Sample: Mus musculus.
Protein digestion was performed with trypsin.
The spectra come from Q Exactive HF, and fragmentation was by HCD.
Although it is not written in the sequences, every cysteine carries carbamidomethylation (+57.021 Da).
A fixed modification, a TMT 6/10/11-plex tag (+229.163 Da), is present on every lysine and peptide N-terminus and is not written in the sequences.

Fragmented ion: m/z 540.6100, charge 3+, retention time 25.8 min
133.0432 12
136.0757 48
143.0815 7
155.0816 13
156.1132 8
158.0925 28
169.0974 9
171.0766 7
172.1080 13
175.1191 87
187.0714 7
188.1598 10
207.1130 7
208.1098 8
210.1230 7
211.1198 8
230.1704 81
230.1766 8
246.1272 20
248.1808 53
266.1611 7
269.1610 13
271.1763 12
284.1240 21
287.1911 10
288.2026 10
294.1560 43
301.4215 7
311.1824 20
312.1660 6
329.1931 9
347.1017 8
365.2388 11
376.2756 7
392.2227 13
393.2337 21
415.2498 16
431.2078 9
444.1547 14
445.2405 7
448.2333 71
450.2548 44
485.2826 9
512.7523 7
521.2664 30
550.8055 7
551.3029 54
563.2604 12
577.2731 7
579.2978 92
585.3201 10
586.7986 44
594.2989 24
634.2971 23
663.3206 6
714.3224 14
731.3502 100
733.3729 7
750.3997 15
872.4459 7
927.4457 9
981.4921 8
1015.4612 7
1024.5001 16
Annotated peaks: y1 (175.1191); y2 (288.2026); y3 (448.2333); y4 (563.2604); y5 (634.2971); y6 (731.3502); y9^2 (521.2664); b1 (393.2337); b2 (450.2548); b3 (579.2978); b5 (733.3729); b6^2 (445.2405); b9^2 (586.7986); y1-NH3 (158.0925); y2-NH3 (271.1763); y3-NH3 (431.2078); y6-NH3 (714.3224); y8-NH3 (927.4457); y9-NH3 (1024.5001); y9-NH3^2 (512.7523); y10-NH3^2 (577.2731); b6-NH3 (872.4459); a1 (365.2388); a3 (551.3029); int(PG) (155.0816); int(PA) (169.0974); int(GE) (187.0714); int(GEP) (284.1240); int(PGR) (311.1824); int(ADC) (347.1017); int(PADC) (444.1547); int(PGRPAD) (594.2989); Imm-C(cam) (133.0432); Imm-Y (136.0757); intact tag (230.1704)
Candidates:
- YGEPGRPADCLR (0.99)
Elemental formula: C66[13C]4H111N20[15N]O21S; Calculated mass: 1618.8089 Da; Intensity explained: 74%; Backbone bonds with an ion: 10 of 11; Observed mass: 1618.808 Da; Residues the ladder does not order: P4-G5